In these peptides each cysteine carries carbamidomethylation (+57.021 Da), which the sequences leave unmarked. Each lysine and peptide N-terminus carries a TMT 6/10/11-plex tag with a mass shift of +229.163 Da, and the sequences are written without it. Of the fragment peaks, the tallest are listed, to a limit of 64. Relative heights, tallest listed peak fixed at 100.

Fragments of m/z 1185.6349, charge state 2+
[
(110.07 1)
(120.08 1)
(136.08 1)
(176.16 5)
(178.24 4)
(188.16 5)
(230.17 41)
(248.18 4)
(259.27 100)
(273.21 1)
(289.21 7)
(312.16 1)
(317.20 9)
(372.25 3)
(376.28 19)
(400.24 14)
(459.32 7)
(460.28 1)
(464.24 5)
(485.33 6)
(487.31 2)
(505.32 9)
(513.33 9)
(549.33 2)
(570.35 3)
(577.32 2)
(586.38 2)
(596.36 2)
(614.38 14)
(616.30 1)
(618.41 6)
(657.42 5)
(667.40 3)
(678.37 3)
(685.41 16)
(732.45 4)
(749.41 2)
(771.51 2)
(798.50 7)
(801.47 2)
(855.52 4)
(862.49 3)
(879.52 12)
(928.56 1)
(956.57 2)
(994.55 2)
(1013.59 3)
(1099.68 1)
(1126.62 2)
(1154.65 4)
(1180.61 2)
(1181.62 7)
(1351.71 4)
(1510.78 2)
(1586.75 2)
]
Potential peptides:
1. SM[+15.9949]ITALGTGIGEDFNLEK, 99%
Calculated monoisotopic mass: 2369.2554 Da; Mass error: -0.1 ppm; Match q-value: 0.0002; Protein: DNA gyrase subunit B (gyrB, P05652); Location: 473-490
Fragment ions: 120.08 (imm F), 230.17 (whole tag), 289.21 (a1), 317.20 (b1), 376.28 (y1), 400.24 (b2-CH4SO), 464.24 (b2), 487.31 (y2-H2O), 505.32 (y2), 513.33 (b3-CH4SO), 549.33 (a3), 577.32 (b3), 614.38 (b4-CH4SO), 618.41 (y3), 678.37 (b4), 685.41 (b5-CH4SO), 732.45 (y4), 749.41 (b5), 798.50 (b6-CH4SO), 855.52 (b7-CH4SO), 862.49 (b6), 879.52 (y5), 956.57 (b8-CH4SO), 994.55 (y6), 1013.59 (b9-CH4SO), 1180.61 (y8)

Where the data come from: Material from Bacillus subtilis PY79 was analysed. Recorded for this sample: strain: PY79; material: mature spores; extract: high pH reversed-phase peptide fraction; fraction: 4. Enzymatic digestion was performed using trypsin. For these measurements the instrument was Orbitrap Fusion.